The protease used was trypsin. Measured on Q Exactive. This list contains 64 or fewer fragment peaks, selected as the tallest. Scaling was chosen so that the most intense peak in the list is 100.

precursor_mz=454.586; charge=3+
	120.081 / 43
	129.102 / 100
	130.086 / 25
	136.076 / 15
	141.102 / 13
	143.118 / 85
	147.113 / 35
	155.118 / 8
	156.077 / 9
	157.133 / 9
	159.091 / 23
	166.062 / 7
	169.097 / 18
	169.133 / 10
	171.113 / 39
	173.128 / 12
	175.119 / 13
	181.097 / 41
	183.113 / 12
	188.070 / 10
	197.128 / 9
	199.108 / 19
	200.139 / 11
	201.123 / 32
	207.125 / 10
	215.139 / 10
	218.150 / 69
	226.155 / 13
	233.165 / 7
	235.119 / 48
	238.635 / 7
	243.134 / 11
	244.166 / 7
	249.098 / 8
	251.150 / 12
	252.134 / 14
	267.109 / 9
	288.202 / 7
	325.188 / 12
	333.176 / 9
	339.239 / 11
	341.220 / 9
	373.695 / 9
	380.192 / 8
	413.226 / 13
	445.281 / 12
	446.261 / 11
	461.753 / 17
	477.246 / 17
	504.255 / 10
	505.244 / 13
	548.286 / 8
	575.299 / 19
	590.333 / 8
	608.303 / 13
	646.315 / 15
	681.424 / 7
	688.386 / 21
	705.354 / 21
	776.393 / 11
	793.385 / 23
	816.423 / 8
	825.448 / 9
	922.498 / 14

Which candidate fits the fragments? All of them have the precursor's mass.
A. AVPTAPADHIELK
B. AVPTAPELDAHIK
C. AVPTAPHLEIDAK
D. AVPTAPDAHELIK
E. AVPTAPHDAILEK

Choice C (AVPTAPHLEIDAK). The b and y ions that match come to 6 for A, 6 for B, 11 for C, 6 for D and 7 for E.

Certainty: 0.99
Ion assignments:
129.10,y1-H2O
143.12,a2
218.15,y2
171.11,b2
147.11,y1
201.12,y2-NH3
130.09,y1-NH3
688.39,y6
705.35,PHLEID internal
575.30,y5
461.75,y8(2+)
477.25,PHLE internal
922.50,y8
413.23,y7(2+)
200.14,y2-H2O
446.26,y4
504.26,PTAPH internal
333.18,y3
825.45,y7
380.19,HLE internal
590.33,PHLEI internal